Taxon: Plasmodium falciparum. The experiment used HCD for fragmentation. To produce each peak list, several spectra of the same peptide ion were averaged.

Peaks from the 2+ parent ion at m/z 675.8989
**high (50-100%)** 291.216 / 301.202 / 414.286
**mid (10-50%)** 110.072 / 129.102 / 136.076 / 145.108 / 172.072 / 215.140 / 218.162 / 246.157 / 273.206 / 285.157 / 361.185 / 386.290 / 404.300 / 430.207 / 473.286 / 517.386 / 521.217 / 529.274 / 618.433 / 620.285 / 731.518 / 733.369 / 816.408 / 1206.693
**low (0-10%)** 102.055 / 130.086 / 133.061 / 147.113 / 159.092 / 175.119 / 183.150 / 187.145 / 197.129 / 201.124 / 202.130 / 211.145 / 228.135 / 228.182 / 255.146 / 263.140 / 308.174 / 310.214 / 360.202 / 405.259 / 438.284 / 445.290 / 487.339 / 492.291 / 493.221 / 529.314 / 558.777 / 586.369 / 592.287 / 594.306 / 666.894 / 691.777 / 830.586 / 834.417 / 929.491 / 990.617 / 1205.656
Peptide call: [iTRAQ4plex]-TDC[Carbamidomethyl]VLTLIK[iTRAQ4plex] (0.99)
PTMs: an iTRAQ 4-plex tag on the N-terminus, carbamidomethylation on C3 and an iTRAQ 4-plex tag on K9
Chemical formula: C54[13C]6H107N13[15N]2O17S
Calculated monoisotopic mass: 1349.7832 Da
Matched intensity: 54%
Cleavages seen: 8 of 8
Marked peaks: y1 = 291.216, y2 = 404.300, y3 = 517.386, y4 = 618.433, y5 = 731.518, y6 = 830.586, y7 = 990.617, b1 = 246.157, b2 = 361.185, b3 = 521.217, b4 = 620.285, b5 = 733.369, b6 = 834.417, y1-H2O = 273.206, y2-H2O = 386.290, b6-H2O = 816.408, b7-H2O = 929.491, a1 = 218.162, a3 = 493.221, a4 = 592.287, precursor-H2O++ = 666.894, int(LT-CO) = 187.145, int(LT-H2O) = 197.129, int(LT) = 215.140, tag ion = 145.108